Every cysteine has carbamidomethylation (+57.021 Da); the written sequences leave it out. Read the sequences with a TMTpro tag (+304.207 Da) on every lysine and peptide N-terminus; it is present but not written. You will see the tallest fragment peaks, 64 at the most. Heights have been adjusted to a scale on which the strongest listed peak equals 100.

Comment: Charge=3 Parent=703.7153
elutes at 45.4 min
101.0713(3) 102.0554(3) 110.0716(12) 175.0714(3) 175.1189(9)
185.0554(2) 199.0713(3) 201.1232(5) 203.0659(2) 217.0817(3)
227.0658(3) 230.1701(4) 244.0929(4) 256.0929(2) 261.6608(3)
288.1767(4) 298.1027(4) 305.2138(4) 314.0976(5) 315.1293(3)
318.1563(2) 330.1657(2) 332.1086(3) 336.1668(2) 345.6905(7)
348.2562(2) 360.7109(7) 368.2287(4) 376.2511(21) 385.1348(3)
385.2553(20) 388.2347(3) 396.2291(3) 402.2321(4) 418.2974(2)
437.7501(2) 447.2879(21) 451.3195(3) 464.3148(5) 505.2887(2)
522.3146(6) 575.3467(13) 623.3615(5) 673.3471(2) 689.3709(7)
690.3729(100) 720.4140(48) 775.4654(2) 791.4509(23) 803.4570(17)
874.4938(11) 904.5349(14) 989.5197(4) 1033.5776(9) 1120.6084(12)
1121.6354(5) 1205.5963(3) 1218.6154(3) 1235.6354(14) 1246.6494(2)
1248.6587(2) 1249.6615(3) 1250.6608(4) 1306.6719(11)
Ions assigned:
101.0713 → Imm-Q
102.0554 → Imm-E
110.0716 → Imm-H
175.0714 → int N(+0.98)S-CO
175.1189 → y1
185.0554 → int N(+0.98)S-H2O
199.0713 → int SE-H2O
203.0659 → int N(+0.98)S
217.0817 → int SE
244.0929 → int QD
261.6608 → y4++
305.2138 → intact tag
314.0976 → int N(+0.98)SE-H2O
315.1293 → int AQD
318.1563 → int PTH-H2O
330.1657 → int SEL
332.1086 → int N(+0.98)SE
336.1668 → int PTH
348.2562 → a1
360.7109 → y6++
368.2287 → y3-NH3
376.2511 → b1
385.2553 → y3
396.2291 → y7++
447.2879 → b2
505.2887 → y4-NH3
522.3146 → y4
575.3467 → b3
623.3615 → y5
673.3471 → b4-NH3
690.3729 → b4
720.4140 → y6
775.4654 → a5
791.4509 → y7
803.4570 → b5
874.4938 → b6
904.5349 → y8
989.5197 → b7
1033.5776 → y9
1120.6084 → y10
1205.5963 → b9
1218.6154 → y11-NH3
1235.6354 → y11
1306.6719 → y12
Likeliest peptide: AAQDIAN(+0.98)SELAPTHPIR
Chance of being right: 99%
PTMs: deamidation on N7
Precursor mass error: +2.6 ppm
Intensity explained: 86%
Bonds covered: 15 of 16
Stretches of unproven order: P15-I16

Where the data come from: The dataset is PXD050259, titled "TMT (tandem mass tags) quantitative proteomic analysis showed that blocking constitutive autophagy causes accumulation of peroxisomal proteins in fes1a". Taxon: Arabidopsis thaliana. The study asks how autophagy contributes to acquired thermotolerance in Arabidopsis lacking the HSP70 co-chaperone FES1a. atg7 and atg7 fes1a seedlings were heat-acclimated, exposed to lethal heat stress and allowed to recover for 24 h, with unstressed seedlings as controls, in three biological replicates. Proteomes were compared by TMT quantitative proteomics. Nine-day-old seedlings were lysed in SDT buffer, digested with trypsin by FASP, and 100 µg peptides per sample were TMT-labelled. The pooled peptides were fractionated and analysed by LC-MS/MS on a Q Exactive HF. The digestion used trypsin. The fragmentation method was HCD, and the measurements were made on Q Exactive HF.